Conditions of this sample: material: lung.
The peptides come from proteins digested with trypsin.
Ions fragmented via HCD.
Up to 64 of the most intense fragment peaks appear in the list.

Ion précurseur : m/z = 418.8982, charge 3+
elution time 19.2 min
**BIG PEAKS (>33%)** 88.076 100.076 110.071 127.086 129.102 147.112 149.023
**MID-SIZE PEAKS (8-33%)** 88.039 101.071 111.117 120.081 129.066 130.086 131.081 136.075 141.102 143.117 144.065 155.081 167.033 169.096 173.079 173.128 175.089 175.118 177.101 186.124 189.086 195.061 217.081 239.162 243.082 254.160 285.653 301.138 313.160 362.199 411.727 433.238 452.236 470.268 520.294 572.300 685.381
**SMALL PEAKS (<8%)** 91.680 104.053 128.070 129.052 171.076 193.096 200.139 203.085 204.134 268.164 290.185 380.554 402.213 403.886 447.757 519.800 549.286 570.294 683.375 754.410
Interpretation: DTVK[Carbamidomethyl]ALHASGAK
Conf.: 0.90
Formula: C53H91N17O18
Calculated mass: 1253.6728 Da
Mass error: -0.0 ppm
Intensity explained: 37%
Order not fixed by the main ion series: S9-A11
Fragment matches: 88.039 -> a(1), 110.071 -> imm. H, 129.102 -> y(1)-H2O, 130.086 -> y(1)-NH3, 147.112 -> y(1), 189.086 -> a(2), 200.139 -> y(2)-H2O, 217.081 -> b(2), 285.653 -> y(6)++, 362.199 -> y(4), 380.554 -> y(11)+++, 411.727 -> b(7)++, 433.238 -> y(5), 470.268 -> y(9)++, 519.800 -> y(10)++, 570.294 -> y(6), 572.300 -> b(5), 683.375 -> y(7), 685.381 -> b(6), 754.410 -> y(8)